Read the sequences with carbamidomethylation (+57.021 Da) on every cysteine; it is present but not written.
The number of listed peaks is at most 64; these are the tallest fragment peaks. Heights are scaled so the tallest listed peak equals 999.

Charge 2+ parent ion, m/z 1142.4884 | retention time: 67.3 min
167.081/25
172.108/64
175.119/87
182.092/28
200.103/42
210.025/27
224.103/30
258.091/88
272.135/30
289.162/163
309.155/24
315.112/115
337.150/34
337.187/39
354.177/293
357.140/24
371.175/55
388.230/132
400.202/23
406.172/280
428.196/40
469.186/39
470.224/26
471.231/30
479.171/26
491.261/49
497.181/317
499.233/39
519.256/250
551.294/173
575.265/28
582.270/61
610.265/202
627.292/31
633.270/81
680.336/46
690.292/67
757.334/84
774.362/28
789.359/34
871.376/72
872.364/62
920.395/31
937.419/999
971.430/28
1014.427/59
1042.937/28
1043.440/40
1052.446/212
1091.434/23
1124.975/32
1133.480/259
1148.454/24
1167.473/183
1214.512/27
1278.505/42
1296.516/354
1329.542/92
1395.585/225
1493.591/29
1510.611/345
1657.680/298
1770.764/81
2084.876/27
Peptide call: QAGPCLFDVEDDPCEYVNR
Confidence: 99%
Could also be: none close
Modified residues: only the fixed ones | Chemical formula: C96H142N26O35S2 | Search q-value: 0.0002 | Protein: Sulfatase N-terminal domain-containing protein (PLOB_00043417, A0ABN8PGX6) | Location: 409-427 | Observed mass: 2282.962 Da | Residues whose order the peaks leave open: Q1-A2, P13-C14
Assigned peaks:
167.081/25 <none>
172.108/64 <a2>
175.119/87 <y1>
182.092/28 <b2-H2O>
200.103/42 <b2>
210.025/27 <none>
224.103/30 <none>
258.091/88 <int. PC>
272.135/30 <y2-NH3>
289.162/163 <y2>
309.155/24 <none>
315.112/115 <int. GPC>
337.150/34 <b4-NH3>
337.187/39 <none>
354.177/293 <b4>
357.140/24 <none>
371.175/55 <int. PCL>
388.230/132 <y3>
400.202/23 <none>
406.172/280 <none>
428.196/40 <int. GPCL>
469.186/39 <none>
470.224/26 <none>
471.231/30 <none>
479.171/26 <none>
491.261/49 <none>
497.181/317 <b5-NH3>
499.233/39 <none>
519.256/250 <none>
551.294/173 <y4>
575.265/28 <none>
582.270/61 <none>
610.265/202 <b6-NH3>
627.292/31 <b6>
633.270/81 <int. PCLFD>
680.336/46 <y5>
690.292/67 <none>
757.334/84 <b7-NH3>
774.362/28 <b7>
789.359/34 <none>
871.376/72 <b8-H2O>
872.364/62 <b8-NH3>
920.395/31 <y7-NH3>
937.419/999 <y7>
971.430/28 <b9-NH3>
1014.427/59 <y16++>
1042.937/28 <y17++>
1043.440/40 <y17++ iso1>
1052.446/212 <y8>
1091.434/23 <none>
1124.975/32 <none>
1133.480/259 <precursor-H2O++>
1148.454/24 <none>
1167.473/183 <y9>
1214.512/27 <b11-H2O>
1278.505/42 <y10-H2O>
1296.516/354 <y10>
1329.542/92 <b12-H2O>
1395.585/225 <y11>
1493.591/29 <y12-NH3>
1510.611/345 <y12>
1657.680/298 <y13>
1770.764/81 <y14>
2084.876/27 <y17>

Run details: The material is from Porites lobata. The sample: material: coral fragment; extract: host S9 post-mitochondrial protein fraction, tryptic digest. Peptides were generated by digestion with trypsin. Recorded with HCD fragmentation (instrument: Q Exactive).